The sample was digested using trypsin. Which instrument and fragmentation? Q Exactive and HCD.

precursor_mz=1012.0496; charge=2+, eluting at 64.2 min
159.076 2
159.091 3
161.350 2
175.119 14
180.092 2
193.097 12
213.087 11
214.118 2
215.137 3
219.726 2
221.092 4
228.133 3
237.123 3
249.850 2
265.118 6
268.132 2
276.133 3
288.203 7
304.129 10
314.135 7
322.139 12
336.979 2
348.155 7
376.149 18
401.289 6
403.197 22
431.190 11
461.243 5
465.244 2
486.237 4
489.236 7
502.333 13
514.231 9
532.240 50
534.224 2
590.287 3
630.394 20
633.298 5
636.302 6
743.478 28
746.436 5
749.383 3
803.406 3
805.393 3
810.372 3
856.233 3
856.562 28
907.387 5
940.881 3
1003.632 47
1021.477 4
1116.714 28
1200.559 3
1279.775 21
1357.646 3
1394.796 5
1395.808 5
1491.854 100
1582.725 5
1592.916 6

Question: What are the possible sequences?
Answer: [Gln->pyro-Glu]-QVGYTPDYLFLLQTILR
Probability: 0.99

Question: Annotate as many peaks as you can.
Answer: 1491.854 (y12), 532.240 (b5), 1003.632 (y8), 1116.714 (y9), 856.562 (y7), 743.478 (y6), 403.197 (a4), 1279.775 (y10), 630.394 (y5), 376.149 (internal PDY), 175.119 (y1), 502.333 (y4), 322.139 (internal GYT), 193.097 (b2-H2O), 431.190 (b4), 213.087 (internal PD), 304.129 (internal GYT-H2O), 514.231 (b5-H2O), 314.135 (internal TPD), 489.236 (internal PDYL), 288.203 (y2), 1592.916 (y13), 265.118 (internal YT), 401.289 (y3), 636.302 (internal PDYLF), 1395.808 (y11 isotope), 1394.796 (y11), 907.387 (b8), 746.436 (y12++), 221.092 (internal GY), 237.123 (internal YT-CO), 215.137 (internal TI), 749.383 (internal PDYLFL), 268.132 (b3)

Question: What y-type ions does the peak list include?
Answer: y1, y2, y3, y4, y5, y6, y7, y8, y9, y10, y11, y12 and y13.

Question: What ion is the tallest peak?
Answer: m/z 1491.854, ion y12, the last 12 residues (PDYLFLLQTILR), charge 1+.

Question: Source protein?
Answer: Clathrin heavy chain (LOC104211205, A0A1U7UQZ7, Nicotiana sylvestris), residues 520 to 536; number of other genes with the same peptide: 5.

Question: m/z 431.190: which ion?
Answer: The peak at m/z 431.190 belongs to b4, i.e. the first 4 residues (QVGY), charge 1+.